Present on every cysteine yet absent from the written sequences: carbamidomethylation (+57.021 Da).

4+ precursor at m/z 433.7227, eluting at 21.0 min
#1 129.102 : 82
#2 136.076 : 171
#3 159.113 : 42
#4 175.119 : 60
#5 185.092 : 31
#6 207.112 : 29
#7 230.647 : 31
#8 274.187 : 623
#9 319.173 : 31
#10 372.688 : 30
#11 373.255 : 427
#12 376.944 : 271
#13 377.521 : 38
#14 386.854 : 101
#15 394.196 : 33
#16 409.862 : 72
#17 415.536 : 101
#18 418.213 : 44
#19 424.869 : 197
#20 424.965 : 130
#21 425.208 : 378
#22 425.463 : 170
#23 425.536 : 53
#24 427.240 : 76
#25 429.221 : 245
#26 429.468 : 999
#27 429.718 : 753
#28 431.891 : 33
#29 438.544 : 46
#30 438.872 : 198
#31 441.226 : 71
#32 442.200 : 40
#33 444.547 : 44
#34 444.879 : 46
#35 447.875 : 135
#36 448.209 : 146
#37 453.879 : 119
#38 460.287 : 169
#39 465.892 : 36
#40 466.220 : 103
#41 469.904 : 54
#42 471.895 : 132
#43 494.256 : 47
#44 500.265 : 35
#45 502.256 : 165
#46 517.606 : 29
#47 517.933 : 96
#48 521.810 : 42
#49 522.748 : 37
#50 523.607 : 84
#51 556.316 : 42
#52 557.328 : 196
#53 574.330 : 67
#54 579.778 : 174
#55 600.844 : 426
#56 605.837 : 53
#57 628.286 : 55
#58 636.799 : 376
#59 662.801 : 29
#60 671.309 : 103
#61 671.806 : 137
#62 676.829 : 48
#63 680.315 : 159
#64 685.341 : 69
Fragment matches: y1 = 175.119, y2 = 274.187, y3 = 373.255, y4 = 460.287, y4^2 = 230.647, y5 = 574.330, y11^2 = 685.341, y13^3 = 523.607, b7^2 = 441.226, b9^2 = 579.778, b9^3 = 386.854, b10^2 = 636.799, b10^3 = 424.869, b11^2 = 680.315, b11^3 = 453.879, y5-H2O = 556.316, y11-NH3^2 = 676.829, b10-NH3^2 = 628.286, b11-H2O^2 = 671.309, b11-NH3^2 = 671.806, a2 = 207.112, p-H2O^4 = 429.221, p-NH3^4 = 429.468, Y immonium = 136.076, p-NH3^4 13C = 429.718
Peptide call: YAKPHFHYNNSVVR (near certain, 99%)
Modifications: none
Elemental formula: C80H114N24O20
Calculated monoisotopic mass: 1730.8641 Da
Share of listed intensity explained: 59%
Residues whose order the peaks leave open: A2-K3, P4-H7, Y8-N9

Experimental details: Recorded for this sample: run type: standard. Fragmentation used: HCD. No biological sample was used; the peptides were synthesised.